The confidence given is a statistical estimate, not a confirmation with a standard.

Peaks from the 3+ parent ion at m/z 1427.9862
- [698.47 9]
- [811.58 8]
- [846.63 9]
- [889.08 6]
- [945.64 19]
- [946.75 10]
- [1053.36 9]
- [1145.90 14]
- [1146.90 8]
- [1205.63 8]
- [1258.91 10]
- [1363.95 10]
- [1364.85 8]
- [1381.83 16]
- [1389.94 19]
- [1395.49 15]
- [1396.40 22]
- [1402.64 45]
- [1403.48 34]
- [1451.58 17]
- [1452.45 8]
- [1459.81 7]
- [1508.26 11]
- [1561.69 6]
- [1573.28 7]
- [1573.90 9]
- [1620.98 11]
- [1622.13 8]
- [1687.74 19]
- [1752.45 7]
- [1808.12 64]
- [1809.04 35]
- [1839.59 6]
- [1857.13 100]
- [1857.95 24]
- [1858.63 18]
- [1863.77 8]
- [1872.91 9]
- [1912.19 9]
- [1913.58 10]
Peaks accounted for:
m/z 846.63: y7
m/z 945.64: y8
m/z 1145.90: y10
m/z 1258.91: y11
m/z 1389.94: y12
m/z 889.08: y15^2+
m/z 1402.64: y23^2+
m/z 1451.58: y24^2+
m/z 1808.12: y30^2+
m/z 1381.83: b12
m/z 1912.19: y32-H2O^2+
m/z 1205.63: y31-H3PO4^3+ or y30^3+
m/z 1395.49: p-H3PO4^3+
m/z 946.75: y8 iso1
m/z 1146.90: y10 iso1
Rank 1: LNTLEPLEDQDLPMNELDES(ph)EEEEMITVVLEEAKEK (prob. 65%)

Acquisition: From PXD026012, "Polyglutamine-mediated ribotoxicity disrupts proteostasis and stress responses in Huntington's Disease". The study's record names Homo sapiens and Mus musculus. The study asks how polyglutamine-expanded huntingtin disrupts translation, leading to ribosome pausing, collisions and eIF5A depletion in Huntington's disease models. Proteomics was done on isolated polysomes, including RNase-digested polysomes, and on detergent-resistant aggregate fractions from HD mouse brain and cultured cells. Sample details: method: CID, ion trap MS/MS peak list (MaxQuant). Protease used: trypsin. Fragments were measured at unit resolution, so match them within 0.5 m/z.